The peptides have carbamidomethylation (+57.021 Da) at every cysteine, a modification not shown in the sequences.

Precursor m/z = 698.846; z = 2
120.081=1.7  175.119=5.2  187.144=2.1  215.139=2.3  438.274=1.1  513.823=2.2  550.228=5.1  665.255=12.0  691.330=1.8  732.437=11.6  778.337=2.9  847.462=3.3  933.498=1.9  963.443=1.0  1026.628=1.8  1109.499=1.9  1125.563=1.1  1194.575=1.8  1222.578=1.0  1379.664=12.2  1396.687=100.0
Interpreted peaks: 175.119 (y1); 732.437 (y6); 847.462 (y7); 1125.563 (y9); 550.228 (b4); 665.255 (b5); 778.337 (b6); 1109.499 (b9); 1222.578 (b10); 1194.575 (a10); 1396.687 (p); 120.081 (immonium F)
Proposed peptide: RDYDDLPSFIR
Certainty: very strong, 99%
PTMs: none; Calculated mass: 1395.6783 Da; Share of listed intensity explained: 85%; Bond coverage: 6 of 10; Protein's organism: Trichoplusia ni

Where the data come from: The study covers Spodoptera frugiperda and Trichoplusia ni. Conditions of this sample: strain: High Five; material: cells; extract: tryptic peptides, high pH reversed-phase prefractionated; method: MaxQuant Andromeda peak list, HCD FTMS. Enzyme: trypsin. Where isotope peaks gave a fragment's charge, it was converted to its singly charged m/z.